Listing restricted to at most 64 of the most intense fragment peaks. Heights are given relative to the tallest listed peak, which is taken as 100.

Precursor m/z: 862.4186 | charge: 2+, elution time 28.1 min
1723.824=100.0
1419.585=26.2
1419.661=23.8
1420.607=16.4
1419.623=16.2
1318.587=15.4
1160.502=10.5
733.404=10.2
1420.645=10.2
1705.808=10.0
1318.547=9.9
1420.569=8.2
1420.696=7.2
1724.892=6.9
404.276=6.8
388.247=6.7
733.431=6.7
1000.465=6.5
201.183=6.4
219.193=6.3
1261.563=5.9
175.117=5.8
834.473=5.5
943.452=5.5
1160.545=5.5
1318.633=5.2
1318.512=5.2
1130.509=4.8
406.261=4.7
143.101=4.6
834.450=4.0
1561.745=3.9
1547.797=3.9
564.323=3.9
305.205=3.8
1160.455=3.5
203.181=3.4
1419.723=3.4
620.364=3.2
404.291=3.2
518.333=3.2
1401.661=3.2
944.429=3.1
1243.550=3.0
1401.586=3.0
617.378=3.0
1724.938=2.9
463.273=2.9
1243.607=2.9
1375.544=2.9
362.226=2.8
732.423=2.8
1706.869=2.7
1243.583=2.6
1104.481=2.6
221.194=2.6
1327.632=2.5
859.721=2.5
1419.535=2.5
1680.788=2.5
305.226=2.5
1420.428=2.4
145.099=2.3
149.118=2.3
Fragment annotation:
- 175.117: y1
- 406.261: b1
- 463.273: b2
- 564.323: b3
- 943.452: y7
- 944.429: b6
- 1000.465: y8
- 1104.481: b7
- 1160.502: y9
- 1243.550: y10-18
- 1261.563: y10
- 1318.547: y11
- 1723.824: p
Possible peptides:
1. (+304.21)-TGTC(+57.02)GYC(+57.02)GLQFR (confidence 90%)
PTMs: an iTRAQ 8-plex tag on the N-terminus, carbamidomethylation on C4 and carbamidomethylation on C7 | Calculated mass: 1722.8125 Da | Mass error: +5.9 ppm | Matched intensity: 35% | Bond coverage: 8 of 11 | From protein: NADH dehydrogenase [ubiquinone] iron-sulfur protein 6, mitochondrial (NDUFS6, A0ABI7VNU6) | Residues: 109-120 | Organism: Felis catus | Observed mass: 1722.823 Da | Order taken from the database: G8-F11

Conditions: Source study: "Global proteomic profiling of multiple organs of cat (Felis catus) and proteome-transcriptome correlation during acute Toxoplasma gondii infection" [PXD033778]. The sample analysed here came from Felis catus. Proteolysis was carried out with trypsin. Measurements were performed with TripleTOF 5600 as the instrument.